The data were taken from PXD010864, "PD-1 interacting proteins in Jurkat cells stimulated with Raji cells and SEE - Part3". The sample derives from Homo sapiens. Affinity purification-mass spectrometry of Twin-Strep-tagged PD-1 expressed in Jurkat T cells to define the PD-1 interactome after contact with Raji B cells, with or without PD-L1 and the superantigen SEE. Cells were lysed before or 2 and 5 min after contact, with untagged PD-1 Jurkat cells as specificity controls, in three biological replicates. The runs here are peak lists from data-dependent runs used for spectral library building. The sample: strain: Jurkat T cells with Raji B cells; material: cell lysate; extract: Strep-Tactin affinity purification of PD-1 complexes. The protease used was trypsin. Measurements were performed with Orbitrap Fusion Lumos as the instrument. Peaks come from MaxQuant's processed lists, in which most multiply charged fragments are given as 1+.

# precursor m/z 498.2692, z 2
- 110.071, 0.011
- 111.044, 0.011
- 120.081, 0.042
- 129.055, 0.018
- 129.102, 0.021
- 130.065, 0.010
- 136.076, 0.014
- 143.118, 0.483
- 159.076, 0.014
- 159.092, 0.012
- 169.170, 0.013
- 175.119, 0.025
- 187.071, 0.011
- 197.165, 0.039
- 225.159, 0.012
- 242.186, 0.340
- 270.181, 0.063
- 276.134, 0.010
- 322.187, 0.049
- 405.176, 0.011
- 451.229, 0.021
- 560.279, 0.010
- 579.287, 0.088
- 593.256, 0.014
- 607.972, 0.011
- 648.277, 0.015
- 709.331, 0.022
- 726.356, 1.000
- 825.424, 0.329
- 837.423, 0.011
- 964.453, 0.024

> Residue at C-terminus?
It is arginine (R).

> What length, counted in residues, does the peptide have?
Peptide length = 7 residues.

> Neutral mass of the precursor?
994.524 Da, the result of (m/z minus 1.00728) times 2.

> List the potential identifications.
(cam)-IVFQEFR
Conf.: 0.85
Other candidates: something else (confidence 0.15)

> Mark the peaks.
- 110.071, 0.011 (?)
- 111.044, 0.011 (?)
- 120.081, 0.042 (Imm-F)
- 129.055, 0.018 (?)
- 129.102, 0.021 (?)
- 130.065, 0.010 (?)
- 136.076, 0.014 (?)
- 143.118, 0.483 (a1)
- 159.076, 0.014 (?)
- 159.092, 0.012 (?)
- 169.170, 0.013 (?)
- 175.119, 0.025 (y1)
- 187.071, 0.011 (?)
- 197.165, 0.039 (?)
- 225.159, 0.012 (?)
- 242.186, 0.340 (a2)
- 270.181, 0.063 (b2)
- 276.134, 0.010 (int. FQ)
- 322.187, 0.049 (y2)
- 405.176, 0.011 (int. FQE)
- 451.229, 0.021 (y3)
- 560.279, 0.010 (?)
- 579.287, 0.088 (y4)
- 593.256, 0.014 (?)
- 607.972, 0.011 (?)
- 648.277, 0.015 (?)
- 709.331, 0.022 (y5-NH3)
- 726.356, 1.000 (y5)
- 825.424, 0.329 (y6)
- 837.423, 0.011 (?)
- 964.453, 0.024 (?)

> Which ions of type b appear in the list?
b2.

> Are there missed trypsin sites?
No site was missed.

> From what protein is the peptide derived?
Myosin-10 (MYH10, P35580), residues 719 to 725 (shared; other genes: 1).

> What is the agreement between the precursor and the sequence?
Referenced to the computed m/z of 498.2691, the error is +0.2 ppm.